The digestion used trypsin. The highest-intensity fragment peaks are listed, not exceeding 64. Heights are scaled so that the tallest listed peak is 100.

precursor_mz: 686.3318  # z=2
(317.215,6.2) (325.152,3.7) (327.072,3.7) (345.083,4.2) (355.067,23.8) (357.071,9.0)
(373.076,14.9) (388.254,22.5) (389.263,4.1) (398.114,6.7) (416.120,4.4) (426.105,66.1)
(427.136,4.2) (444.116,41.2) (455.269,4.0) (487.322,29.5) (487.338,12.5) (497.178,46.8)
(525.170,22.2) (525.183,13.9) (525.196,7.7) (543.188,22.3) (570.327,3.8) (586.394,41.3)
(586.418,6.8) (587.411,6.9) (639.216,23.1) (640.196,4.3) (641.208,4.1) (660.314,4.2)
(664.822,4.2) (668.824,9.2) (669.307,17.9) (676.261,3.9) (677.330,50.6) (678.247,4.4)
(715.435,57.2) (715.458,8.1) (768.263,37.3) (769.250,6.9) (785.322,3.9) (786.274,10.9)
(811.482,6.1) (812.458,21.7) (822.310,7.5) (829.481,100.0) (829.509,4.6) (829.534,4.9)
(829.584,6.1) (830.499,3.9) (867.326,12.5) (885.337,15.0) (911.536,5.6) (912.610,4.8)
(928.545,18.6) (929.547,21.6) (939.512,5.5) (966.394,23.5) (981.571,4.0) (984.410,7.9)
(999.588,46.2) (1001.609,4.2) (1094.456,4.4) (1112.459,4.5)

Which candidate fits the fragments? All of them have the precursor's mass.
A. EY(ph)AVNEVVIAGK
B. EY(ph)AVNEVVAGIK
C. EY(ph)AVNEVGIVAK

Choice B (EY(ph)AVNEVVAGIK). Per candidate, the matched b and y ions number 13 for A, 15 for B and 12 for C.

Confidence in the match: confident, 99%
Ion assignments: 317.215 y3+, 345.083 a2+, 355.067 b2-H2O+, 373.076 b2+, 388.254 y4+, 416.120 a3+, 426.105 b3-H2O+, 444.116 b3+, 487.322 y5+, 525.170 b4-H2O+, 543.188 b4+, 586.394 y6+, 639.216 b5-H2O+, 640.196 b5-NH3+, 677.330 precursor-H2O++, 715.435 y7+, 768.263 b6-H2O+, 769.250 b6-NH3+, 786.274 b6+, 811.482 y8-H2O+, 812.458 y8-NH3+, 829.481 y8+, 867.326 b7-H2O+, 885.337 b7+, 911.536 y9-NH3+, 928.545 y9+, 929.547 y9+ iso1, 966.394 b8-H2O+, 981.571 y10-H2O+, 984.410 b8+, 999.588 y10+, 1094.456 b10-H2O+, 1112.459 b10+